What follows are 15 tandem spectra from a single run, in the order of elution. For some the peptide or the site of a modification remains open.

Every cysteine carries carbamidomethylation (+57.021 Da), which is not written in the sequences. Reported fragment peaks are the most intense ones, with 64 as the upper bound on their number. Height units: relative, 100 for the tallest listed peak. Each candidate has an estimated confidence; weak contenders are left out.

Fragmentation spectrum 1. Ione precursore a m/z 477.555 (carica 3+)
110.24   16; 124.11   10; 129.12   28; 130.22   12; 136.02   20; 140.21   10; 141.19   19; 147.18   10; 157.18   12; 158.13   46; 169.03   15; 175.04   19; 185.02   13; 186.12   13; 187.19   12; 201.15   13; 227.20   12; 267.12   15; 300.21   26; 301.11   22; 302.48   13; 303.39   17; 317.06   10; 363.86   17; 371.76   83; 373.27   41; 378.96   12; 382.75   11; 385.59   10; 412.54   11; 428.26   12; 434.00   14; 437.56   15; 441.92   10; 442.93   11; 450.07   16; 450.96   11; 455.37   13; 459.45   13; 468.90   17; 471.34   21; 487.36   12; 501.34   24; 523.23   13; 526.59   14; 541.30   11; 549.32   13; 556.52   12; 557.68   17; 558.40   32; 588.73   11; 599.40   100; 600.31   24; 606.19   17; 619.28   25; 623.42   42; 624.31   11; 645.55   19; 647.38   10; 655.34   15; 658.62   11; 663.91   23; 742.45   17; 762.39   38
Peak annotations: immonium H at 110.24; immonium Y at 136.02; y1-H2O at 157.18; a2 at 158.13; y1 at 175.04; b2 at 186.12; b3 at 317.06; y3 at 373.27; y5 at 599.40; y5 iso1 at 600.31; y10++ at 623.42; y6 at 762.39
Best hit: NAMNTHYPEPTR
Estimated probability: 0.99

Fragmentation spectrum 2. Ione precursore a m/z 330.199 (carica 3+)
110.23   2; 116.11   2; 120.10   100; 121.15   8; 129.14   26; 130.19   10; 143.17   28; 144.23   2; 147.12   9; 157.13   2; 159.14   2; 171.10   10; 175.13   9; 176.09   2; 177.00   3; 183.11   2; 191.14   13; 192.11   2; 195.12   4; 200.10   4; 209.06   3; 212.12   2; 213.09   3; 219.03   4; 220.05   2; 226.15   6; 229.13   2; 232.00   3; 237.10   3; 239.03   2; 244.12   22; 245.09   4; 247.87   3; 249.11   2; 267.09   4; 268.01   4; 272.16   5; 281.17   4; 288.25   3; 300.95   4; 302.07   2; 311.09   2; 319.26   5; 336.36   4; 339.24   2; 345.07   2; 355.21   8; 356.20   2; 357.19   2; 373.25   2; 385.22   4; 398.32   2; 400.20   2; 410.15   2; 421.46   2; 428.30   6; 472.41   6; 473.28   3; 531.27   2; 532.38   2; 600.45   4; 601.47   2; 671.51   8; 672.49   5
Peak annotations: immonium F at 120.10; y1-H2O at 129.14; y1 at 147.12; a2 at 191.14; y2 at 244.12; y6++ at 336.36; y4 at 472.41; y4 iso1 at 473.28; y5 at 600.45; y5 iso1 at 601.47; y6 at 671.51
Best hit: FAVAKVEPK
Estimated probability: 0.99

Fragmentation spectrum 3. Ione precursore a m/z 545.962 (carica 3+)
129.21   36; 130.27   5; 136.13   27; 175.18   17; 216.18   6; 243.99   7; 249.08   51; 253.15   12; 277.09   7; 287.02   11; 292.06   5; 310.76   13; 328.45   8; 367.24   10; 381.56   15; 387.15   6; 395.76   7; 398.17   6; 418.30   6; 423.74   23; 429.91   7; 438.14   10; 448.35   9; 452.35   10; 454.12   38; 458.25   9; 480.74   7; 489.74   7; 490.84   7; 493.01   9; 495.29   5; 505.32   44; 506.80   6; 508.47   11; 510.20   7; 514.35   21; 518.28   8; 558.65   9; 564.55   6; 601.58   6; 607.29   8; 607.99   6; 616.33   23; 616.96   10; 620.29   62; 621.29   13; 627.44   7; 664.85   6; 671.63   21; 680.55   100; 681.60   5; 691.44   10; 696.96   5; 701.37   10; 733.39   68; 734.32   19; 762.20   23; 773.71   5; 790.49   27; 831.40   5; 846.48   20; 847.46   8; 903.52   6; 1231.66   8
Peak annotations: immonium Y at 136.13; y1 at 175.18; a2 at 249.08; y4++ at 253.15; y5++ at 310.76; y6++ or y10-H2O+++ at 367.24; b7++ at 395.76; y3 at 418.30; y7++ at 423.74; b8++ at 452.35; y12+++ at 454.12; y4 at 505.32; y13+++ at 508.47; y10++ at 558.65; y11++ at 616.33; y5 at 620.29; y5 iso1 at 621.29; y12-H2O++ at 671.63; y12++ at 680.55; b6 at 691.44; y6 at 733.39; y6 iso1 at 734.32; y13++ at 762.20; b7 at 790.49; y7 at 846.48; y7 iso1 at 847.46; b8 at 903.52; y11 at 1231.66
Best hit: LYKDGNVLIDSKDR
Estimated probability: 0.99

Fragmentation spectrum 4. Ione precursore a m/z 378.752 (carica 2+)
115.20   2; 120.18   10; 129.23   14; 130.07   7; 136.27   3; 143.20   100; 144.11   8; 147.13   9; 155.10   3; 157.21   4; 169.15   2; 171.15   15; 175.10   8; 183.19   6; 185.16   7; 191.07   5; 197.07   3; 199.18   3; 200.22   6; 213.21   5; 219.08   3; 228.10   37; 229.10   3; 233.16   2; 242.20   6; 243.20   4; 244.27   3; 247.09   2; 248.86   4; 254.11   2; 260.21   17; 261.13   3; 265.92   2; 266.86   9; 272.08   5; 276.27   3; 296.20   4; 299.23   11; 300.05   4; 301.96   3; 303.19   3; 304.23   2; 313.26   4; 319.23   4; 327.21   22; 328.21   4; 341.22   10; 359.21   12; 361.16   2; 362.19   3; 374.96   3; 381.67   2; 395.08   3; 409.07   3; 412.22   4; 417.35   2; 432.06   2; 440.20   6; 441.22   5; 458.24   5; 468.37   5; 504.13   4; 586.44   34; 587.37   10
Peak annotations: a2 at 143.20; y1 at 147.13; b2 at 171.15; a3 at 200.22; b3 at 228.10; y2-H2O at 242.20; y2 at 260.21; b4 at 299.23; y3-H2O at 341.22; y3 at 359.21; y6 at 586.44; y6 iso1 at 587.37
Best hit: AVGAVVLK
Estimated probability: 0.99

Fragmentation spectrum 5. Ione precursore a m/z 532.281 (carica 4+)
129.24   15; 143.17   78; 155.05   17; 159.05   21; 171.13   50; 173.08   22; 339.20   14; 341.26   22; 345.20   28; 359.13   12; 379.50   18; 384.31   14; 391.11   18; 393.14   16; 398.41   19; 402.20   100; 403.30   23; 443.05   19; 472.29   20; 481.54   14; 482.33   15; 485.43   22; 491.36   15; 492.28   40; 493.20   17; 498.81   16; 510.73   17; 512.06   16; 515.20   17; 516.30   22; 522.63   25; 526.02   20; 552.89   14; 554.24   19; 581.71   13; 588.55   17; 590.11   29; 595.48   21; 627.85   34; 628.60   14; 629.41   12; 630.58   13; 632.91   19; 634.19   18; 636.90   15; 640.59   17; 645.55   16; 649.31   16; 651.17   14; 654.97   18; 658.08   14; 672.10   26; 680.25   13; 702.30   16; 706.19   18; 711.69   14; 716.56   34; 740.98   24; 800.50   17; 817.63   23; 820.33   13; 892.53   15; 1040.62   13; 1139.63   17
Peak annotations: a2 at 143.17; b2 at 171.13; y3 at 345.20; y4 at 402.20; y4 iso1 at 403.30; b9++ at 491.36; y5 at 515.20; b14++ at 706.19; y7 at 716.56; y8 at 817.63
Best hit: AVMVVHNETATGVTSNIGAVR
Estimated probability: 0.90

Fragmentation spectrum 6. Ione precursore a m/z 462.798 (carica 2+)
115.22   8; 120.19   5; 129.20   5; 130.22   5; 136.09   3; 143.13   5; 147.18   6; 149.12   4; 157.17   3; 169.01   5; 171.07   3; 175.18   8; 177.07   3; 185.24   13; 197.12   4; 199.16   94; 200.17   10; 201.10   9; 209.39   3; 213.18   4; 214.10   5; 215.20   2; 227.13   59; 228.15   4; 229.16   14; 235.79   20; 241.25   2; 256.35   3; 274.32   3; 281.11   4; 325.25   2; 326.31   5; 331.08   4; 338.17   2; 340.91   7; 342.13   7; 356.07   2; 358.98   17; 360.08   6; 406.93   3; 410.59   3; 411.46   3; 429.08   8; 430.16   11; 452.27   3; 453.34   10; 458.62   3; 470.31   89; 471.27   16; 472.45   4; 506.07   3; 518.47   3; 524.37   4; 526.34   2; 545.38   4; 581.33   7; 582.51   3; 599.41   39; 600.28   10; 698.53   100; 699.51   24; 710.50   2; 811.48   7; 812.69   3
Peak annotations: y1-H2O at 157.17; y1 at 175.18; a2 at 199.16; b2 at 227.13; y4++ at 235.79; y2 at 274.32; b3 at 326.31; y4-NH3 at 453.34; y4 at 470.31; y4 iso1 at 471.27; a5 at 524.37; y5-H2O at 581.33; y5-H2O iso1 at 582.51; y5 at 599.41; y5 iso1 at 600.28; y6 at 698.53; y6 iso1 at 699.51; y7 at 811.48
Best hit: LLVEPVVR
Estimated probability: 0.99

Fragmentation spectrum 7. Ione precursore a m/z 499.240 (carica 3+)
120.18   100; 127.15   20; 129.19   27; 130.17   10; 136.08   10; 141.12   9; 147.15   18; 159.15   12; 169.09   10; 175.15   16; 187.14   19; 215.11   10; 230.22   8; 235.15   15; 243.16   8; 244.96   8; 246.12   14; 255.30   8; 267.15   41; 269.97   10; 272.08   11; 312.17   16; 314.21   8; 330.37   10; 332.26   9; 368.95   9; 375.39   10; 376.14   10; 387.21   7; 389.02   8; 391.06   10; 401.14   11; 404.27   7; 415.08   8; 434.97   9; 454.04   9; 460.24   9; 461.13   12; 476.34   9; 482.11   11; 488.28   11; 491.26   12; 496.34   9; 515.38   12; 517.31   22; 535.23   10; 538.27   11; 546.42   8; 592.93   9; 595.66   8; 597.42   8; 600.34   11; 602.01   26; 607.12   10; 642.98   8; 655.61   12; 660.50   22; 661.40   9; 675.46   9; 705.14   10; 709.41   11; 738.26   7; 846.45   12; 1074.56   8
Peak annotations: immonium F at 120.18; y1 at 175.15; b2 at 235.15; y4++ at 244.96; b8++ at 461.13; y4 at 488.28; b11++ at 597.42; b6 at 660.50; y12++ at 705.14
Best hit: SFDPGRNFSQGQR
Estimated probability: 0.80

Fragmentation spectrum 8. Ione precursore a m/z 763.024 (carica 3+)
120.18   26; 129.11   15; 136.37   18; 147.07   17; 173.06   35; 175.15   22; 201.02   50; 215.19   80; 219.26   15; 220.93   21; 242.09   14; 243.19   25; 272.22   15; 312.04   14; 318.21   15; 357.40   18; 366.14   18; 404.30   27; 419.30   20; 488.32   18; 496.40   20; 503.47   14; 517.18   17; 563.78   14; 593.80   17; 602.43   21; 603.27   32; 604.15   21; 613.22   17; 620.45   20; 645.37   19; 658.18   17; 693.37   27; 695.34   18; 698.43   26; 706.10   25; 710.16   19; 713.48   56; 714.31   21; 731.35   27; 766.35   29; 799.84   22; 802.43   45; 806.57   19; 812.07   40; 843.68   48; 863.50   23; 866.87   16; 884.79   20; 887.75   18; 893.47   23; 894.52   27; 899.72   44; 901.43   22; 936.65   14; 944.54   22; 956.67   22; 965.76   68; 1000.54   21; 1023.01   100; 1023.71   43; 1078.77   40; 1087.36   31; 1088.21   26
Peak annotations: immonium F at 120.18; y1 at 175.15; a2 at 215.19; b2 at 243.19; y6++ at 357.40; y4 at 503.47; y12++ at 710.16; y6 at 713.48; y6 iso1 at 714.31; y14++ at 812.07; y8 at 899.72; b17++ at 936.65; y17++ at 965.76; y9 at 1000.54; y18++ at 1023.01; y19++ at 1087.36
Best hit: LEDGSYGFCEETGEPISLKR
Estimated probability: 0.99

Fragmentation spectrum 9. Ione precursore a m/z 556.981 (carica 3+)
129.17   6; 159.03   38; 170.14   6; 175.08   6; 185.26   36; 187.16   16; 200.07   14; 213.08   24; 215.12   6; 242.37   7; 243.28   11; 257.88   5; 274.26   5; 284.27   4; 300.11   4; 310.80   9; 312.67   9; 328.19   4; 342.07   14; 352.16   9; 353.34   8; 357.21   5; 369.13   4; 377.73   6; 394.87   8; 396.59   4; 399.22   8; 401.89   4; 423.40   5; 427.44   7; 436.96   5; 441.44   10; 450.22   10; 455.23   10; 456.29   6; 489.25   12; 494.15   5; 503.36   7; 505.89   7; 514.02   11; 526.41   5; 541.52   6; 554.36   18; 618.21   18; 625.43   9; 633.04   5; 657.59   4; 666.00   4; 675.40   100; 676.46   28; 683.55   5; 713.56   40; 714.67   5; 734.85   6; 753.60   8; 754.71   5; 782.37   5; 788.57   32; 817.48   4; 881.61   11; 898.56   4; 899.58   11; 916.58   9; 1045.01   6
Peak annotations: y1 at 175.08; a2 at 185.26; b2 at 213.08; y2 at 274.26; y3-H2O at 357.21; y7++ at 394.87; b8++ at 441.44; y8-NH3++ or y8-H2O++ at 450.22; b4 at 455.23; y4 at 489.25; y9-H2O++ at 514.02; b5 at 554.36; y5 at 618.21; b6 at 625.43; y6 at 675.40; y6 iso1 at 676.46; b7 at 753.60; y7 at 788.57; b8 at 881.61; y8-NH3 at 899.58; y8 at 916.58
Best hit: LVLEVAQQLGENTVR
Estimated probability: 0.99

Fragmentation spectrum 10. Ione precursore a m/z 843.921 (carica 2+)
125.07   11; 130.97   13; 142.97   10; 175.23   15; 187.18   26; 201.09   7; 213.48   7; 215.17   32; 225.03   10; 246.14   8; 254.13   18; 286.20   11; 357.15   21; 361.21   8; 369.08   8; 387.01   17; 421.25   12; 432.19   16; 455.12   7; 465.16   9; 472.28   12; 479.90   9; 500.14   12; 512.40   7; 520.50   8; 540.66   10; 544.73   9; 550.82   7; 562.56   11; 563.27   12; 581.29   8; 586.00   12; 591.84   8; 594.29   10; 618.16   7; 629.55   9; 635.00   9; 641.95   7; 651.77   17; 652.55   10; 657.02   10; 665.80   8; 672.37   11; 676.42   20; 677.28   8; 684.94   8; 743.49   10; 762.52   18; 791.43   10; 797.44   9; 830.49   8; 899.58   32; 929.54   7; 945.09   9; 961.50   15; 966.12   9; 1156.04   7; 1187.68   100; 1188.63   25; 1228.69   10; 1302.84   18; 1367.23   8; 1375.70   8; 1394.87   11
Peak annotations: y1 at 175.23; a2 at 187.18; b2 at 215.17; b3-H2O at 254.13; y2-H2O at 286.20; a4 at 357.15; y3 at 361.21; y4 at 432.19; a5 or y9-H2O++ at 472.28; b5 at 500.14; y5 at 563.27; y11++ at 594.29; y12++ at 651.77; y6 at 676.42; y6 iso1 at 677.28; y7 at 791.43; y9 at 961.50; y11 at 1187.68; y11 iso1 at 1188.63; y12 at 1302.84
Best hit: LTGLDPEGLDLMAGER
Estimated probability: 0.99

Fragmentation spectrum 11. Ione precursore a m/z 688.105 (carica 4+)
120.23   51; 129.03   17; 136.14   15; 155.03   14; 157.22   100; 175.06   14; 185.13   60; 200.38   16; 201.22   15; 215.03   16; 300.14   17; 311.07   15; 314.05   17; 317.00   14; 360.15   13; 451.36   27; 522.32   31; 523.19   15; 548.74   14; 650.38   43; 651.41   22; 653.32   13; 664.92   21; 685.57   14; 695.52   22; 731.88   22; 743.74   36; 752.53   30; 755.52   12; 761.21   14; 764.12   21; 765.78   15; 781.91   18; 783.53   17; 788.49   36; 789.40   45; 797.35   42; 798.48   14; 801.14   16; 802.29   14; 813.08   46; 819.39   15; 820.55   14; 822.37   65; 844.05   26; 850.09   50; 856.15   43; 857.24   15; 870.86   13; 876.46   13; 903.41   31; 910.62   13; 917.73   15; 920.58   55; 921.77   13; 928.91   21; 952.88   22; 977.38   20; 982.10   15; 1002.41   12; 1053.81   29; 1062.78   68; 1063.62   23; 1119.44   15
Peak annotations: immonium F at 120.23; immonium Y at 136.14; a2 at 157.22; y1 at 175.06; b2 at 185.13; y3 at 451.36; y4 at 522.32; y5 at 650.38; b21+++ at 743.74; b15++ at 755.52; y21+++ at 789.40; y6 at 797.35; y6 iso1 at 798.48; y22+++ at 813.08; b17++ or y23+++ at 856.15; y15++ at 903.41; y7 at 910.62; b18++ at 920.58; b19++ at 977.38; y18++ at 1062.78; y19++ at 1119.44
Best hit: ALEAGALGYVLKDHASNELFQAFER
Estimated probability: 0.99

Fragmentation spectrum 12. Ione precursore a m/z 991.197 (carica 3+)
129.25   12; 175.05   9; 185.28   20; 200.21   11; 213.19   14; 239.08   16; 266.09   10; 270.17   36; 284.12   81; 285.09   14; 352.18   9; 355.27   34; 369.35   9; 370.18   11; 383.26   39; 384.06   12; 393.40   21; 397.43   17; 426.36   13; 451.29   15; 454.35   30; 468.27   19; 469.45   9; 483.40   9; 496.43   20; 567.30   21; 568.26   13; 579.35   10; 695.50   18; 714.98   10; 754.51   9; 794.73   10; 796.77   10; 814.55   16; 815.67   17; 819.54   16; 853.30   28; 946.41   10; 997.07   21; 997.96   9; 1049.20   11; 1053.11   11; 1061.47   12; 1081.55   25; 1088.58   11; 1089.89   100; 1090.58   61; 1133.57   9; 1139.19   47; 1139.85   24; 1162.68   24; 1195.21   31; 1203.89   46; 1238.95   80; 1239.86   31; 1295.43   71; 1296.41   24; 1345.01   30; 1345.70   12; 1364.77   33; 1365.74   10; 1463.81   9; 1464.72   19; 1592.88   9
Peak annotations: y1 at 175.05; b3-H2O at 266.09; b3 at 284.12; a4 at 355.27; b4 at 383.26; y3 at 393.40; b5 at 496.43; b6 at 567.30; b7 at 695.50; b8 at 794.73; y14++ or y22-H2O+++ at 796.77; y7 at 819.54; y15++ at 853.30; y17++ at 946.41; y19++ at 1061.47; b11 at 1081.55; y20++ at 1089.89; y21++ at 1139.19; y10 at 1162.68; y23++ at 1238.95; y24++ at 1295.43; y25++ at 1345.01; y12 at 1364.77; y12 iso1 at 1365.74; y13 at 1463.81
Best hit: LGLVLAQVGETADIKVSDDEVNQALFAR
Estimated probability: 0.99

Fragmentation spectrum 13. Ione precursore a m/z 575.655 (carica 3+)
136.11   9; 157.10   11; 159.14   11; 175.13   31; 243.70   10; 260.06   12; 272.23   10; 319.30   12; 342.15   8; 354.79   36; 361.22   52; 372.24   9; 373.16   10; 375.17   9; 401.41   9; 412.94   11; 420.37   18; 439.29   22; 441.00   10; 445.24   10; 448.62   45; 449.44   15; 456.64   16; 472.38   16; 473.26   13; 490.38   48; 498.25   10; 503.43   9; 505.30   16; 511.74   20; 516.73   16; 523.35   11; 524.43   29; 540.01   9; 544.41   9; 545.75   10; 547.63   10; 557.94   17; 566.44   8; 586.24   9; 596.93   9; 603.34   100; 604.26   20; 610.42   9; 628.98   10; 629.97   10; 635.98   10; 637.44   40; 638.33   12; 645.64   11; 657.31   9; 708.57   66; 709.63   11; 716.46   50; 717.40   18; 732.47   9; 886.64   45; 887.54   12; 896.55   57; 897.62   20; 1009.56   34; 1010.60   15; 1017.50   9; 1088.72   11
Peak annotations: y1-H2O at 157.10; y1 at 175.13; b9++ at 448.62; b10++ at 505.30; y6 at 716.46; y6 iso1 at 717.40; b9 at 896.55; b9 iso1 at 897.62; b10 at 1009.56; b10 iso1 at 1010.60
Best hit: VTLDAPAIDLTPTIER
Estimated probability: 0.40
Other contenders: TPAAPARSSGLPFVPTR, 0.05
The fragments do not clearly separate these candidates.

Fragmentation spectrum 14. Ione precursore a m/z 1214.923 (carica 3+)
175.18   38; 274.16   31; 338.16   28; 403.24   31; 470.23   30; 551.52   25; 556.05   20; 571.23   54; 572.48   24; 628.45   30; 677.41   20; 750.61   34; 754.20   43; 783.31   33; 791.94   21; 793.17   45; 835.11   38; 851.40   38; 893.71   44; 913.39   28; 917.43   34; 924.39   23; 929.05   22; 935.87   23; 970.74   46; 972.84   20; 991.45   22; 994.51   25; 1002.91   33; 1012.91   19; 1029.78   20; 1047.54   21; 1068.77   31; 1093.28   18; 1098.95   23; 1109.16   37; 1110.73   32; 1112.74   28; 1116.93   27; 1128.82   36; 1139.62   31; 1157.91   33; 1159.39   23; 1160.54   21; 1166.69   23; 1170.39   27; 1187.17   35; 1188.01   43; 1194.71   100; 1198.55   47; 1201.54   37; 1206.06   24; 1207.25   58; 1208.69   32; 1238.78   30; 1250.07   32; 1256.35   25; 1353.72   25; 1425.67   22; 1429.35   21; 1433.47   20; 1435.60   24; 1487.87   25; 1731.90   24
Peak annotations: y1 at 175.18; y2 at 274.16; y3 at 403.24; b4 at 470.23; y9++ at 556.05; b5 at 571.23; b13++ or y12++ at 677.41; y6 at 750.61; b16++ at 851.40; b19++ at 1002.91; y9 at 1110.73; b11-H2O at 1139.62; b11 at 1157.91; y11 at 1238.78; y12 at 1353.72
Best hit: RLAETPGLFDGPVYLASGCTLADGACEASLFEVR
Estimated probability: 0.90

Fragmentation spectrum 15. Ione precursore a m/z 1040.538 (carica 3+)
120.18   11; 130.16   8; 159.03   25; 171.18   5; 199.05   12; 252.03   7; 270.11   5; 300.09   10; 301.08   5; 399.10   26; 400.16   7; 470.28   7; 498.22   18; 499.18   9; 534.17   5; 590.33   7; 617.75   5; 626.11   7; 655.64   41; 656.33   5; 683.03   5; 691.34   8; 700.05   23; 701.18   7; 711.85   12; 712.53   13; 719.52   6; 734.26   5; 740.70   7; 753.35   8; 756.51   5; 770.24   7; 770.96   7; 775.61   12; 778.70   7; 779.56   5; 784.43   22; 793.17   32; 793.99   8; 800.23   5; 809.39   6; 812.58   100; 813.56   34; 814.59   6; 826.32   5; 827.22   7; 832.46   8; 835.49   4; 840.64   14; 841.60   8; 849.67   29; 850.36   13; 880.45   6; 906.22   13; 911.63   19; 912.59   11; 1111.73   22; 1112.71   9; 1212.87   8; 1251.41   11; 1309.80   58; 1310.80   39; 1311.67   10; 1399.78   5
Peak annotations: immonium F at 120.18; immonium W at 159.03; b4 at 534.17; y12++ at 655.64; b12++ at 700.05; y13++ at 711.85; b13++ at 793.17; b6 at 809.39; y7 at 812.58; y7 iso1 at 813.56; b14-H2O++ at 840.64; b14++ at 849.67; b7 at 880.45; b15++ at 906.22; y8 at 911.63; y8 iso1 at 912.59; y10 at 1111.73; y10 iso1 at 1112.71; y11 at 1212.87; y12 at 1309.80; y12 iso1 at 1310.80; y25-H2O++ at 1399.78
Best hit: FRDDQFAAGENFWLIPTAEVPLTNLVR
Estimated probability: 0.90

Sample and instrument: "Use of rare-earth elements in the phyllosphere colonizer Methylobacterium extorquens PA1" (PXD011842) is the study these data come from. Sample species: Methylorubrum extorquens PA1. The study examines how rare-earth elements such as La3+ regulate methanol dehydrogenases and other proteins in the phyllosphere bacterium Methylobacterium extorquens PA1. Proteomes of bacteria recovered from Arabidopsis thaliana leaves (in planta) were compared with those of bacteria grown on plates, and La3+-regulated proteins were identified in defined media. Enzyme used for proteolysis: trypsin. The instrument in this experiment was Orbitrap Fusion; ions were fragmented by HCD. Fragments were measured at unit resolution, so match them within 0.5 m/z.